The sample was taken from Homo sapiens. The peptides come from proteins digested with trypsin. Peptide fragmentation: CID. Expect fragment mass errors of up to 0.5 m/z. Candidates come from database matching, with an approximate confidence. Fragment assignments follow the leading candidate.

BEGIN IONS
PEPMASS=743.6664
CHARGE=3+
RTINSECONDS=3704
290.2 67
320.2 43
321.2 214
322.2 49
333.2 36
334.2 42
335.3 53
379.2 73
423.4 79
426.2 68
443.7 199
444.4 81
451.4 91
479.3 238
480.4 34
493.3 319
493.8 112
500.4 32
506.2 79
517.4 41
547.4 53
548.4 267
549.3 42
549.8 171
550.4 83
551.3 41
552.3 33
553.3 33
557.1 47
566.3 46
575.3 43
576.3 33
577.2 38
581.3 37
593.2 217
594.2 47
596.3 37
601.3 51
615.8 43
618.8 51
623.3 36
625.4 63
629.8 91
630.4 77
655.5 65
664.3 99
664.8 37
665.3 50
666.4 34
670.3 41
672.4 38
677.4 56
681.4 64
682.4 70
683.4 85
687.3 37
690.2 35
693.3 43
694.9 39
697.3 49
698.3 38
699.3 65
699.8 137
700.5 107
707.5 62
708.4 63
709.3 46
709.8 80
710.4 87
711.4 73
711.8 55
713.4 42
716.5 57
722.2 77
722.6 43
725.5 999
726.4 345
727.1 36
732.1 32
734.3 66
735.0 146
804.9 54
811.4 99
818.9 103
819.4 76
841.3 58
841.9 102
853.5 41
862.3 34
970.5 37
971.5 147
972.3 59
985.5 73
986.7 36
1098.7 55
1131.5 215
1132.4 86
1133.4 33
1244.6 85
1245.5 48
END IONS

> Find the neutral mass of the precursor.
2227.977 Da, where the mass equals 3 times (m/z − 1.00728).

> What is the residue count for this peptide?
The peptide has 16 residues.

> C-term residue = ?
Arginine (R).

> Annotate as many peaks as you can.
ion	m/z
y2	290.2
y4	506.2
y5	593.2
y7	811.4
y8	971.5
y9	1131.5
y9²⁺	566.3
y10	1244.6
y11²⁺	672.4
b5²⁺	443.7
b6	985.5
b6²⁺	493.3
b7	1098.7
b7²⁺	549.8
b8²⁺	629.8
b9²⁺	709.8
b11²⁺	818.9
b14²⁺	970.5
y5 isotope	594.2
y8 isotope	972.3
b6 isotope	986.7
y9 isotope	1132.4
y10 isotope	1245.5

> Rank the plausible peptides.
(+304.21)-AHEDEVLC(+57.02)C(+57.02)AFSTDDR
Certainty: very strong, 99%

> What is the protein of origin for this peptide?
Apoptotic protease-activating factor 1 (APAF1, O14727), residues 655 to 670.

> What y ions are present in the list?
y2, y4, y5, y7, y8, y9, y10 and y11.